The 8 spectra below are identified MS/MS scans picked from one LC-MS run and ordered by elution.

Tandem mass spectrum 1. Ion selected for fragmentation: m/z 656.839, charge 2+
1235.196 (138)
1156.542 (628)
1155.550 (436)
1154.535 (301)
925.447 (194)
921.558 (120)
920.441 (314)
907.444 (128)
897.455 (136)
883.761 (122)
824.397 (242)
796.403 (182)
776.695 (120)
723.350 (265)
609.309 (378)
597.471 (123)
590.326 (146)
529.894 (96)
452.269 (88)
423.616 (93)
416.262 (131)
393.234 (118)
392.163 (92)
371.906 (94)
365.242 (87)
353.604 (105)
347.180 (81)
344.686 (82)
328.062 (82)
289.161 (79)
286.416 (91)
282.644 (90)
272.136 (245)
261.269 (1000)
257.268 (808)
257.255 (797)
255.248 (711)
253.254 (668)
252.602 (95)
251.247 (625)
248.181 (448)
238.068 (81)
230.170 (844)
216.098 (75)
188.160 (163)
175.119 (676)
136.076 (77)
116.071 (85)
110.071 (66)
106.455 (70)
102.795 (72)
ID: (tmt)-YSENTTVNR
Estimated confidence: 0.99
Calculated monoisotopic mass: 1311.6622 Da
Neutral mass: 1311.663 Da
Peak annotations: {"immonium Y": 136.076, "y1+": 175.119, "tag ion": 230.170, "y2-NH3+": 272.136, "y2+": 289.161, "a1+": 365.242, "b1+": 393.234, "a2+": 452.269, "y5+": 590.326, "b3+": 609.309, "b4+": 723.350, "a5+": 796.403, "b5+": 824.397, "a6+": 897.455, "b6-H2O+": 907.444, "y8+": 920.441, "b6+": 925.447}

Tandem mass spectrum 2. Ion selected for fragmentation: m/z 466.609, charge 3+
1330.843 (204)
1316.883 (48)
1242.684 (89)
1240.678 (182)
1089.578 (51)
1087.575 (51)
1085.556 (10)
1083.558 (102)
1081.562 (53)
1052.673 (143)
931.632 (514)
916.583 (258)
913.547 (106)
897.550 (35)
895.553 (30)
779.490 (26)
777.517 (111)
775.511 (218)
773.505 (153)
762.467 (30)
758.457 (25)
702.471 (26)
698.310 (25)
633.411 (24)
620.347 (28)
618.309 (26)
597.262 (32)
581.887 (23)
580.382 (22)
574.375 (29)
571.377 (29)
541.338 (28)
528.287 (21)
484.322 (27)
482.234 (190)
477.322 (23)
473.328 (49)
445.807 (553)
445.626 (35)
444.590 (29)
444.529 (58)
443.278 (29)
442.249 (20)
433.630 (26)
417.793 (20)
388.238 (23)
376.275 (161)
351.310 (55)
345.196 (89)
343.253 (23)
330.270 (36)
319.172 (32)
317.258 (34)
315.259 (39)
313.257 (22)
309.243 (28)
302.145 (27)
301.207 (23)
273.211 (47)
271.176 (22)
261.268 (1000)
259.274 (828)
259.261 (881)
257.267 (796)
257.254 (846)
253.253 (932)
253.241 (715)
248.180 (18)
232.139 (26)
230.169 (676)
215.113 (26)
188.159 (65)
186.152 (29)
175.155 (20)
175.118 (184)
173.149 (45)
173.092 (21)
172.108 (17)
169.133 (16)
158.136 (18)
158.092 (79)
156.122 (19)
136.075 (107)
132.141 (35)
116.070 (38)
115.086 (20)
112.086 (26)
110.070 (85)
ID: (tmt)-IK(tmt)TDYSGR
Estimated confidence: 0.90
Calculated monoisotopic mass: 1396.8080 Da
Protein's organism: Mytilus galloprovincialis
Neutral mass: 1396.805 Da
Peak annotations: {"immonium R-NH3": 112.086, "immonium Y": 136.075, "y1-NH3+": 158.092, "y1+": 175.118, "y2-NH3+": 215.113, "tag ion": 230.169, "y2+": 232.139, "y3-NH3+": 302.145, "a1+": 315.259, "y3+": 319.172, "b1+": 343.253, "y4+": 482.234, "y7++": 528.287, "y5+": 597.262, "y6+": 698.310, "b4+": 916.583}

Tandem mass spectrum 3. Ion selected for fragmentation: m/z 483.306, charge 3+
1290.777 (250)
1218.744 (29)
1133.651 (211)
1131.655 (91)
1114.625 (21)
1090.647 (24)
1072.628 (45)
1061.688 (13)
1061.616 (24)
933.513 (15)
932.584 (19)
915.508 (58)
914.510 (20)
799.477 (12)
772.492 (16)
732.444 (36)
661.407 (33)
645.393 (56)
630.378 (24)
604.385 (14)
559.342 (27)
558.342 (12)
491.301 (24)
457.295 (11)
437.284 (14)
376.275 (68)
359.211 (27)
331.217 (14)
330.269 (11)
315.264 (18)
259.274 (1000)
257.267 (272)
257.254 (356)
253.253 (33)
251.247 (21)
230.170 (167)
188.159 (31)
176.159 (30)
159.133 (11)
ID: (tmt)-EK(tmt)AGLDK(tmt)
Estimated confidence: 0.90
Calculated monoisotopic mass: 1446.9015 Da
Neutral mass: 1446.896 Da
Peak annotations: {"tag ion": 230.170, "a1+": 331.217, "b1+": 359.211, "y1+": 376.275, "y2+": 491.301, "y3+": 604.385, "y4+": 661.407, "y5+": 732.444, "b6+": 1072.628}

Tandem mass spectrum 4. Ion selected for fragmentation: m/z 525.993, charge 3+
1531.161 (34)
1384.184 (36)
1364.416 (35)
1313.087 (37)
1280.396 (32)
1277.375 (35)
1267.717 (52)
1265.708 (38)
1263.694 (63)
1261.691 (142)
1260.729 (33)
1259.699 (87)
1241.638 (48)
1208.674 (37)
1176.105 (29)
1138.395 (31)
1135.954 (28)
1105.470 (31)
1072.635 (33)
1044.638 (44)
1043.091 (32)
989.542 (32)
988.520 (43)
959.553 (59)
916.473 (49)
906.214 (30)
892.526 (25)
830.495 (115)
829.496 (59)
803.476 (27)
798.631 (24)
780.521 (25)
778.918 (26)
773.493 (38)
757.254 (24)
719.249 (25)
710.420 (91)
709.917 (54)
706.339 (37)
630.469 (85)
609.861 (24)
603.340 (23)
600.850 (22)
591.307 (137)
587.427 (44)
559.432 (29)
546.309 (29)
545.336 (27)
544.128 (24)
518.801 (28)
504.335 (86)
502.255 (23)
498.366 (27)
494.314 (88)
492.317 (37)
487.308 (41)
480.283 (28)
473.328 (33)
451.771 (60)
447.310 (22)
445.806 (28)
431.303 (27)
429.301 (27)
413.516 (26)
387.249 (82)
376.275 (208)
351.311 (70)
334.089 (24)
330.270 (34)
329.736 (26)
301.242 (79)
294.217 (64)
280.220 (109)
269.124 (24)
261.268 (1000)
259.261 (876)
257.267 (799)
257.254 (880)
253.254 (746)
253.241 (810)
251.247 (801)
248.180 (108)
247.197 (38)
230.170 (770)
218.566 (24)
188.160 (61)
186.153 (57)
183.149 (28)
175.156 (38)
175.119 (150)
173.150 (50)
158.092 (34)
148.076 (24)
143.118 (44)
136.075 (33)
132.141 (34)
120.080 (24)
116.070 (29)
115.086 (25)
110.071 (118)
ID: (tmt)-K(tmt)ADEGLQK(tmt)
Estimated confidence: 0.90
Calculated monoisotopic mass: 1574.9600 Da
Protein's organism: Mytilus galloprovincialis
Neutral mass: 1574.957 Da
Peak annotations: {"tag ion": 230.170, "b1++": 294.217, "b2++": 329.736, "y1+": 376.275, "b3++": 387.249, "b4++": 451.771, "b5++": 480.283, "y2-NH3+": 487.308, "y2+": 504.335, "a1+": 559.432, "b1+": 587.427, "b7++": 600.850, "a2+": 630.469, "b3+": 773.493, "y5+": 803.476, "b5+": 959.553, "y7+": 989.542, "a6+": 1044.638, "b6+": 1072.635}

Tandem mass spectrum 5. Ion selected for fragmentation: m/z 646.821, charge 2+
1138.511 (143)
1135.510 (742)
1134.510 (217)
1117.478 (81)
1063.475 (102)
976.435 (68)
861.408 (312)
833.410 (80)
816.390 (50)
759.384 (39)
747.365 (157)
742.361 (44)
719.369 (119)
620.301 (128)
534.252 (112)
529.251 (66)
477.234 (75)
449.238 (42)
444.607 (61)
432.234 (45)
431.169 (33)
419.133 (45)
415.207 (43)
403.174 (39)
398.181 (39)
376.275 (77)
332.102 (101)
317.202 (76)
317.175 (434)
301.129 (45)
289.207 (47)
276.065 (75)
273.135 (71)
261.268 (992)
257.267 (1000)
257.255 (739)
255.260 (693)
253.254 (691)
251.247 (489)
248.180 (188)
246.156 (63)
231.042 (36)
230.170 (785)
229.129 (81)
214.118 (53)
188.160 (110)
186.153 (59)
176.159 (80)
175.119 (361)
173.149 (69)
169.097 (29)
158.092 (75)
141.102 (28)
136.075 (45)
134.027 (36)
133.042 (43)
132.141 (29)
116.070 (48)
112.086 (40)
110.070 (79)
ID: (tmt)-SC(cam)GNVNWAR
Estimated confidence: 0.99
Calculated monoisotopic mass: 1291.6294 Da
Protein's organism: Mytilus galloprovincialis
Neutral mass: 1291.627 Da
Peak annotations: {"immonium R-NH3": 112.086, "immonium C(cam)": 133.042, "y1-NH3+": 158.092, "y1+": 175.119, "y2-NH3+": 229.129, "tag ion": 230.170, "y2+": 246.156, "a1+": 289.207, "b1+": 317.202, "y3-NH3+": 415.207, "y3+": 432.234, "a2+": 449.238, "b2+": 477.234, "y4-NH3+": 529.251, "b3+": 534.252, "a5+": 719.369, "y6-NH3+": 742.361, "b5+": 747.365, "y6+": 759.384, "a6+": 833.410, "b6+": 861.408, "y8+": 976.435}

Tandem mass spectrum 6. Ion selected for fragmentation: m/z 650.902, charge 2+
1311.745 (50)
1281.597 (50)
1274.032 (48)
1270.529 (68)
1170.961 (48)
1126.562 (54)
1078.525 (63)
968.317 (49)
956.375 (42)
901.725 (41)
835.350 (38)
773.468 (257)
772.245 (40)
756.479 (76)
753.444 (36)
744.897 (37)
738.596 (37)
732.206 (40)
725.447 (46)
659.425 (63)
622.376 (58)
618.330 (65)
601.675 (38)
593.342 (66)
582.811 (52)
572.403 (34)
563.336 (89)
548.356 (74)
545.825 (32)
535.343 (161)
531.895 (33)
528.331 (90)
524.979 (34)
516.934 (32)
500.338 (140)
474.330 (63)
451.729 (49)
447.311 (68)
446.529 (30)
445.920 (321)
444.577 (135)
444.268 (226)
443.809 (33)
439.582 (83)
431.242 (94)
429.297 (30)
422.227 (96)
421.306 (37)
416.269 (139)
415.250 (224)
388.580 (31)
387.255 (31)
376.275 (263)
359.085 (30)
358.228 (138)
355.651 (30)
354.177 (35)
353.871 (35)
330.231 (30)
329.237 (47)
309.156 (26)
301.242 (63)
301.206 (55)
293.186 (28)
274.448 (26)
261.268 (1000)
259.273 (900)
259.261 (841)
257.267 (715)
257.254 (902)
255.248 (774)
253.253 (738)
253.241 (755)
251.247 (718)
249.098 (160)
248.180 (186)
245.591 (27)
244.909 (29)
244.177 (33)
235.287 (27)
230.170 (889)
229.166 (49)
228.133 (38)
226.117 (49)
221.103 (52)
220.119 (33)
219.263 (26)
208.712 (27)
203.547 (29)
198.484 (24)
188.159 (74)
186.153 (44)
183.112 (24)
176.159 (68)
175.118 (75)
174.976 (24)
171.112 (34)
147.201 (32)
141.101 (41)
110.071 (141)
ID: (tmt)-QGLPQTAK(tmt)
Estimated confidence: 0.90
Calculated monoisotopic mass: 1299.7916 Da
Protein's organism: Mytilus galloprovincialis
Neutral mass: 1299.789 Da
Peak annotations: {"tag ion": 230.170, "a1+": 330.231, "b1+": 358.228, "y1+": 376.275, "a2+": 387.255, "b2+": 415.250, "y2+": 447.311, "a3+": 500.338, "b3+": 528.331, "y3+": 548.356, "a5+": 725.447, "b5+": 753.444, "y5+": 773.468}

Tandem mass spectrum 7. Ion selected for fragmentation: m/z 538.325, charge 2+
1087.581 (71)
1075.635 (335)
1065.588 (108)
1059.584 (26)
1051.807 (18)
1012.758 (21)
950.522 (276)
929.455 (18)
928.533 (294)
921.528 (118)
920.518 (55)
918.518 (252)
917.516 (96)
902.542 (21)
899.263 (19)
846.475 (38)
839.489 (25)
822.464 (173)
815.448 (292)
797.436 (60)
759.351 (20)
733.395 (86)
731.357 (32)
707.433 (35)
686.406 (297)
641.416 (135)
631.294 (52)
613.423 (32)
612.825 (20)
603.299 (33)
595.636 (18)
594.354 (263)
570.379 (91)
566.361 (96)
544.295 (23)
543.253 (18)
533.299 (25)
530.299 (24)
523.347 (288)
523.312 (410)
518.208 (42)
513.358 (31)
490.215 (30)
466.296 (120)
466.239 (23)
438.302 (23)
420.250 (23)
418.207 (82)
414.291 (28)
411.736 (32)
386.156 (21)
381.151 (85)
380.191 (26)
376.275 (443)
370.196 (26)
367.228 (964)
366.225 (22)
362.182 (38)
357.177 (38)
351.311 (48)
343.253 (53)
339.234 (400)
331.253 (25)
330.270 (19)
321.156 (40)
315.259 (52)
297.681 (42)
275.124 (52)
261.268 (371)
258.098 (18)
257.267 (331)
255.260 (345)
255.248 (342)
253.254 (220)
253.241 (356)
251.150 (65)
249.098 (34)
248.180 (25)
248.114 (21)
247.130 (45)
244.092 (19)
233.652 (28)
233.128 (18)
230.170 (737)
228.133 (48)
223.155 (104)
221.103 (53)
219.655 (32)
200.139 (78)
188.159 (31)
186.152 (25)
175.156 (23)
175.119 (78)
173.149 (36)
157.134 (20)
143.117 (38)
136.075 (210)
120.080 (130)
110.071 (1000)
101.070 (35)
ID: (tmt)-IAVGAPYR
Estimated confidence: 0.90
Calculated monoisotopic mass: 1074.6389 Da
Neutral mass: 1074.635 Da
Peak annotations: {"immonium Y": 136.075, "y1+": 175.119, "tag ion": 230.170, "a1+": 315.259, "y2-NH3+": 321.156, "b1+": 343.253, "b2+": 414.291, "y3-NH3+": 418.207, "b3+": 513.358, "b4+": 570.379, "a5+": 613.423, "b5+": 641.416, "y7+": 733.395, "p+": 1075.635}
Probably mixed in: (tmt)-HVGALDQHHLEYFK(tmt), charge 4, m/z 538.80; its peaks: y1+ 376.275, b2+ 466.296, b4+ 594.354, y3+ 686.406, b5+ 707.433, y4+ 815.448, b6+ 822.464, y5+ 928.533, b7+ 950.522, y6+ 1065.588, b8+ 1087.581

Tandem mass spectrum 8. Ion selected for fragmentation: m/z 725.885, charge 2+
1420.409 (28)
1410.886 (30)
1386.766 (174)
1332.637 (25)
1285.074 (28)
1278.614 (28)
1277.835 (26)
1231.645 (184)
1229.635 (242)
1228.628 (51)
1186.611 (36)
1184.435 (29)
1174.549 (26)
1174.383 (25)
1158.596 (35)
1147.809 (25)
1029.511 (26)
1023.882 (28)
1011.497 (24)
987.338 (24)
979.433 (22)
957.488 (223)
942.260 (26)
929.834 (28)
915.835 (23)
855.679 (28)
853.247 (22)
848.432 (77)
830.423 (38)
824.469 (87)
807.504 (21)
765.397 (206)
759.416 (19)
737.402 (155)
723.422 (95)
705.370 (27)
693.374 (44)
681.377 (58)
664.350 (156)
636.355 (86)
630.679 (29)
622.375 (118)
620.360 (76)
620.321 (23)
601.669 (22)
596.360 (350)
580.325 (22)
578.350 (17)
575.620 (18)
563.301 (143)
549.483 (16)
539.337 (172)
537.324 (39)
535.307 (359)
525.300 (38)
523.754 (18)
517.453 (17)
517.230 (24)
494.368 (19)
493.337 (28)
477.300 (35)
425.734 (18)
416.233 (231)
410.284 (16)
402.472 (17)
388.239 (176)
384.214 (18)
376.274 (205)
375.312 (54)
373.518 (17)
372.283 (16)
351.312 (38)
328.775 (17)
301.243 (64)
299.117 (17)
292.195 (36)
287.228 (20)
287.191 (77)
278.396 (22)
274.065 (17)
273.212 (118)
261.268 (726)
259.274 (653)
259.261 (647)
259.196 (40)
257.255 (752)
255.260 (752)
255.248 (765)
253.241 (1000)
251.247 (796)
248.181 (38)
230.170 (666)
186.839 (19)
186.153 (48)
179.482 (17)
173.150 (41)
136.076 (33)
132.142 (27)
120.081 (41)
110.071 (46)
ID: (tmt)-GEFTTM(ox)YK(tmt)
Estimated confidence: 0.90
Calculated monoisotopic mass: 1449.7579 Da
Protein's organism: Mytilus galloprovincialis
Neutral mass: 1449.755 Da
Peak annotations: {"immonium F": 120.081, "immonium Y": 136.076, "tag ion": 230.170, "a1+": 259.196, "b1+": 287.191, "y1+": 376.274, "a2+": 388.239, "b2+": 416.233, "a3+": 535.307, "y2+": 539.337, "b3+": 563.301, "y3-CH4SO+": 622.375, "a4+": 636.355, "b4+": 664.350, "y4-CH4SO+": 723.422, "a5+": 737.402, "b5+": 765.397, "y5-CH4SO+": 824.469, "b6-CH4SO+": 848.432, "b7-CH4SO+": 1011.497}

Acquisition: Sampled organism(s): Mytilus galloprovincialis. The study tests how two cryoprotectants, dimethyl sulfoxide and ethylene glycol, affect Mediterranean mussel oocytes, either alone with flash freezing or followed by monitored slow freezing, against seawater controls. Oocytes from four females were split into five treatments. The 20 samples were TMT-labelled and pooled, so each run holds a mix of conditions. Protein digestion was performed with trypsin. Spectra were acquired on LTQ Orbitrap Elite.